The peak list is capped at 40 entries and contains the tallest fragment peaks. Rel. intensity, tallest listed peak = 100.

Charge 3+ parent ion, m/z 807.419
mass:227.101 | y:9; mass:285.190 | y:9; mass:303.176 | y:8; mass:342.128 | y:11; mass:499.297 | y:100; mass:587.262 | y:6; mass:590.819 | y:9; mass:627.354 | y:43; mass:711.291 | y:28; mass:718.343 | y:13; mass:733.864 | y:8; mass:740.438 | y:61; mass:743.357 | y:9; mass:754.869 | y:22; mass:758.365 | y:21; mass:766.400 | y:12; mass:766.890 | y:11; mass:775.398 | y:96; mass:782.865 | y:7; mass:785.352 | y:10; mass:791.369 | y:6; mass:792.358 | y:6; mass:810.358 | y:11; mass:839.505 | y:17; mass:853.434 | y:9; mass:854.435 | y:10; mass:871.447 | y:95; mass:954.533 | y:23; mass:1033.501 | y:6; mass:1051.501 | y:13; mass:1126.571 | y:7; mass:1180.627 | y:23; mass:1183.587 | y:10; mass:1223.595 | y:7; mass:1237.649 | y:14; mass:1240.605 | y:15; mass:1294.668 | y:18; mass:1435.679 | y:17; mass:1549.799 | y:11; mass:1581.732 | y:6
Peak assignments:
303.18: y2
499.30: y4
627.35: y5
740.44: y6
839.51: y7
954.53: y8
1180.63: y10
590.82: y10++
1237.65: y11
1294.67: y12
1549.80: y15
775.40: y15++
285.19: b2
758.37: b6
871.45: b7
1126.57: b10
1183.59: b11
1240.61: b12
1581.73: b15
791.37: b15++
766.40: y15-H2O++
766.89: y15-NH3++
853.43: b7-H2O
1223.60: b12-NH3
227.10: PE internal
342.13: PED internal
Assignment: [Carbamidomethyl]-VKEESQLPGTGGPEDVLQPVQR (0.50); VK[Carbamidomethyl]EESQLPGTGGPEDVLQPVQR (0.15)
Too few site-determining ions to place the modification firmly.
Neutral mass: 2419.235 Da

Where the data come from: The sample derives from Homo sapiens. Digested with trypsin. Mass spectrometer Orbitrap Fusion Lumos, fragmentation HCD.